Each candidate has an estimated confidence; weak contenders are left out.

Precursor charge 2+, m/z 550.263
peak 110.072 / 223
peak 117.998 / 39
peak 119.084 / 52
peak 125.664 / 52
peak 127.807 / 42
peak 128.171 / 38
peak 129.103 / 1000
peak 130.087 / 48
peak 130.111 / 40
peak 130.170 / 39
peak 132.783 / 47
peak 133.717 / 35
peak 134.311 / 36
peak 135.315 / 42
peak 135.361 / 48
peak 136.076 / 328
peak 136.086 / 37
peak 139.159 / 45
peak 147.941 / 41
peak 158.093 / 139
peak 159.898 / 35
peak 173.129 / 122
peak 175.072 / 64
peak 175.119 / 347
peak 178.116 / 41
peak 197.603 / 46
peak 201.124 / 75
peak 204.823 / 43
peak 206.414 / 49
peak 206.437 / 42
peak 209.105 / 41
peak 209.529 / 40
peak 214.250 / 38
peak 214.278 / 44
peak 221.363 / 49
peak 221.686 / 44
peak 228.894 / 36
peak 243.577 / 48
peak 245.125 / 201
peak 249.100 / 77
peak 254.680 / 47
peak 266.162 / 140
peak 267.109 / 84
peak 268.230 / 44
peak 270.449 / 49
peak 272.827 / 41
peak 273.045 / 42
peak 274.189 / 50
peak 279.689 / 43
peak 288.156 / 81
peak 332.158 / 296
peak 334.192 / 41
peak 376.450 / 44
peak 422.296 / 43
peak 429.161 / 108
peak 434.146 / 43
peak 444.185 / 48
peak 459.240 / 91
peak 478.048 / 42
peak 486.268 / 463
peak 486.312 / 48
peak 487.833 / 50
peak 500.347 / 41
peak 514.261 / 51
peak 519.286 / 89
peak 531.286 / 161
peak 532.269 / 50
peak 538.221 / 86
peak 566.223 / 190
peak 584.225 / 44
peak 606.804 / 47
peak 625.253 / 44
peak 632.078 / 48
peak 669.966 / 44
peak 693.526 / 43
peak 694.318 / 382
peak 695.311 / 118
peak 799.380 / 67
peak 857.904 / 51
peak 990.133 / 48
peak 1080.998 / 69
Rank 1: [Acetyl]-SLYYPC[Carbamidomethyl]VR [75%]; or something unlisted [25%]
Observed mass: 1098.511 Da
Peak identities:
* 175.119 = y1
* 274.189 = y2
* 158.093 = y1-NH3
* 136.076 = Y immonium

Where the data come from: organism=Homo sapiens. Sample conditions: clinical group: histologically normal; time: adult; material: retina; extract: SDS-PAGE gel protein fractionation; method: gel fractionation, LTQ Orbitrap Elite; fraction: 15. MS2 fragmentation method: HCD.